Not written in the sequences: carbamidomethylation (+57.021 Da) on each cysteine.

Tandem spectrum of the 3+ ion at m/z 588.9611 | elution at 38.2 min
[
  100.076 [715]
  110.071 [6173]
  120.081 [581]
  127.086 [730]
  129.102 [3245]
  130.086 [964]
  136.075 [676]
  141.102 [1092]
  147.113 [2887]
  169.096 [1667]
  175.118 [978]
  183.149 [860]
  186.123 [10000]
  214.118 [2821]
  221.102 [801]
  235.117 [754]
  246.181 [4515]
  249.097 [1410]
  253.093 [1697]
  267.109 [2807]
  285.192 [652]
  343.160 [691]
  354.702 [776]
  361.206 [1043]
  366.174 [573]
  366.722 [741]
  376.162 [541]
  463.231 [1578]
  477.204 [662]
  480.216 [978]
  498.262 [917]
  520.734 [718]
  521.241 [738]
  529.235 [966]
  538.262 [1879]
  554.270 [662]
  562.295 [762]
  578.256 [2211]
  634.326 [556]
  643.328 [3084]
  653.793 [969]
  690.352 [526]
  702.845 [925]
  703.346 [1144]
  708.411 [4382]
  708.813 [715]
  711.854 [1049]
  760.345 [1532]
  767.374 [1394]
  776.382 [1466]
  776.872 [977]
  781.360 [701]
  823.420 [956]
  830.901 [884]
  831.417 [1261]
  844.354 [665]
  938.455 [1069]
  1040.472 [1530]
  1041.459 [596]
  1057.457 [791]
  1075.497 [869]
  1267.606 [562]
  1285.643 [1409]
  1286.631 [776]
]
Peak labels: {"immonium H": 110.071, "y1-H2O": 129.102, "y1-NH3": 130.086, "y1": 147.113, "a2": 186.123, "b2": 214.118, "int(HP)": 235.117, "y2": 246.181, "int(EH-H2O)": 249.097, "int(HD)": 253.093, "int(EH)": 267.109, "b3": 343.160, "y6++": 354.702, "y3": 361.206, "int(VEH)": 366.174, "int(VEHP)": 463.231, "b4": 480.216, "y4": 498.262, "b9-NH3++": 520.734, "b9++": 529.235, "y9++": 538.262, "int(PLHDV)": 562.295, "int(PIHDD)": 578.256, "y11-H2O++": 634.326, "y11++": 643.328, "b6": 690.352, "b12++": 702.845, "y12-NH3++": 703.346, "y6": 708.411, "y12++": 711.854, "b13++": 760.345, "y13-H2O++": 767.374, "y13++": 776.382, "y7": 823.420, "y8": 938.455, "b9": 1057.457, "y9": 1075.497, "b11": 1267.606, "y11": 1285.643}
Possible peptides:
* NVEHPIHDDPLHDVK [very strong]
Molecular formula: C77H117N23O25; Monoisotopic mass: 1763.8591 Da; Error: +1.3 ppm; Share of listed intensity explained: 77%; Bonds covered: 11 of 14; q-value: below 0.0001; Source protein: Uncharacterized protein (AXG93_3903s1030, A0A176VSN3); Position in protein: 12-26

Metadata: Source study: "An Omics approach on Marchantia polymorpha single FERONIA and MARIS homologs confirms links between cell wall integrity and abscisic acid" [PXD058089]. The sample is from Marchantia polymorpha. The sample: run type: fraction series; material: thallus with rhizoids; pooled conditions: Tak-1, Tak-2, Mpfer-1, Mpmri-1; extract: strong cation exchange fractionation; fraction: SCX fraction 8. Enzyme: trypsin. Fragment spectra were generated by HCD and measured on Q Exactive Plus.